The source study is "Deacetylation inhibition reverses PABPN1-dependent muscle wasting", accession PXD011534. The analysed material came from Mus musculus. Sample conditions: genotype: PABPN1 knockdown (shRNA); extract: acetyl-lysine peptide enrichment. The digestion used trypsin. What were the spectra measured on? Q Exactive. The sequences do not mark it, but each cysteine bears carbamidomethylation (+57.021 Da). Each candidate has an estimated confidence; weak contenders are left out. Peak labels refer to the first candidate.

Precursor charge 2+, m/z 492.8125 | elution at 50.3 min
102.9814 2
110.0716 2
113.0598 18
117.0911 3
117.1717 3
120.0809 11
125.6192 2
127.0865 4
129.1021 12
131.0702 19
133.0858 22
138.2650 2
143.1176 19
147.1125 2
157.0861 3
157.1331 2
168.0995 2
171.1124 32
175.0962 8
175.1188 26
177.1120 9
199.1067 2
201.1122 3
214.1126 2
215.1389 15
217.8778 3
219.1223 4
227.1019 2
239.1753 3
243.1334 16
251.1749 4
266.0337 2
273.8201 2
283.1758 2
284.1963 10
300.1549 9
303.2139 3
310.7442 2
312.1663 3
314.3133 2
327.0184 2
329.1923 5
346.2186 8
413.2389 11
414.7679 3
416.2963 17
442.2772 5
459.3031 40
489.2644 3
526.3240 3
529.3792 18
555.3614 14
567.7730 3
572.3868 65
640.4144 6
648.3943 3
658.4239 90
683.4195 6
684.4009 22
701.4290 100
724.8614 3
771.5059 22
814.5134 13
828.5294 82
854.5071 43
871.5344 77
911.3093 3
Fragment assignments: 175.1188 y1, 346.2186 y2, 459.3031 y3, 572.3868 y4, 701.4290 y5, 814.5134 y6, 871.5344 y7, 171.1124 b2, 284.1963 b3, 413.2389 b4, 526.3240 b5, 329.1923 y2-NH3, 442.2772 y3-NH3, 555.3614 y4-NH3, 683.4195 y5-H2O, 684.4009 y5-NH3, 854.5071 y7-NH3, 143.1176 a2, 215.1389 int IE-CO, 243.1334 int IE, 300.1549 int GIE
Candidate: IGIEIIK[Carbamyl]R
Probability correct: 90%
PTMs: carbamylation on K7 | Error: -2.4 ppm | Intensity explained: 56% | From protein: 60 kDa heat shock protein, mitochondrial (Hspd1, P63038) | Taxon: Mus musculus | Precursor neutral mass: 983.610 Da | Order taken from the database: none